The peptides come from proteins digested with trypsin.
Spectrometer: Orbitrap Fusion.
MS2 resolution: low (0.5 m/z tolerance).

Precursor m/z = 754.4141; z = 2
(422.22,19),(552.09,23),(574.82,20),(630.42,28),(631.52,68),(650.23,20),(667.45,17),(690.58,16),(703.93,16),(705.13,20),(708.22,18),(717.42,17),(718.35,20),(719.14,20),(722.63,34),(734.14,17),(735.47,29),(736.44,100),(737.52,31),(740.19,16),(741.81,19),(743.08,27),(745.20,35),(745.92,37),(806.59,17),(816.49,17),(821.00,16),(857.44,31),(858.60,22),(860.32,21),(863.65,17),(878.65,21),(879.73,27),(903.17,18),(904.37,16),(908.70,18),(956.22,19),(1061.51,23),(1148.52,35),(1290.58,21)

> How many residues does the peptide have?
It has 15 residues.

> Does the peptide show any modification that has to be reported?
Modified: yes (oxidation on M6).

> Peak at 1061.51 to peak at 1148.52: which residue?
The match is serine (S): gap 87.01, residue mass 87.03.

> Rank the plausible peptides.
1) VFLSGM[Oxidation]GGLGLEIAK 99%

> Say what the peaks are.
y(12)++ = 574.82, y(6) = 630.42, y(13)++ = 631.52, b(7) = 708.22, precursor-H2O++ = 745.20, y(9) = 857.44, b(9)-H2O = 860.32, y(11) = 1061.51, y(12) = 1148.52, b(13) = 1290.58

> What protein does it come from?
Ubiquitin-like modifier-activating enzyme 6 (UBA6, F6SA09), residues 64 to 78.